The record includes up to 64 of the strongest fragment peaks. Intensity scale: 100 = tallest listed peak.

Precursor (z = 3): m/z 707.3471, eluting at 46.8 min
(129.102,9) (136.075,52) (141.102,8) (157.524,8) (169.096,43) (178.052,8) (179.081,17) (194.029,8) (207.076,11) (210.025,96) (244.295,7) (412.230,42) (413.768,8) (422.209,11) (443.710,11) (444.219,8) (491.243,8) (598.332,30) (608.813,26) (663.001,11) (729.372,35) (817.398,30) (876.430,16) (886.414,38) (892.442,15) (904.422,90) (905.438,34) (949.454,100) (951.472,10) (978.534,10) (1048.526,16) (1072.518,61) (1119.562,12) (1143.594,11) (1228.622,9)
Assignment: (+43.01)-YAGRPASASPAVGYMSVHQK
Reliability: probable, 85%
Chemical formula: C92H142N28O28S
Calculated mass: 2119.0269 Da
Precursor mass error: -3.5 ppm
Share of listed intensity explained: 75%
Peak labels:
y8 949.454
b9 904.422
b11 1072.518
immonium Y 136.075
internal PA 169.096
y3 412.230
b9-H2O 886.414
y6 729.372
y5 598.332
b8 817.398
y11^2+ 608.813
a1 179.081
a9 876.430
y9 1048.526
y7 892.442
y10 1119.562
b9-H2O^2+ 443.710
b1 207.076
y1-H2O 129.102
b13 1228.622
internal PA-CO 141.102
b4 491.243

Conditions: Protease for the digest: trypsin. The instrument was Q Exactive Plus.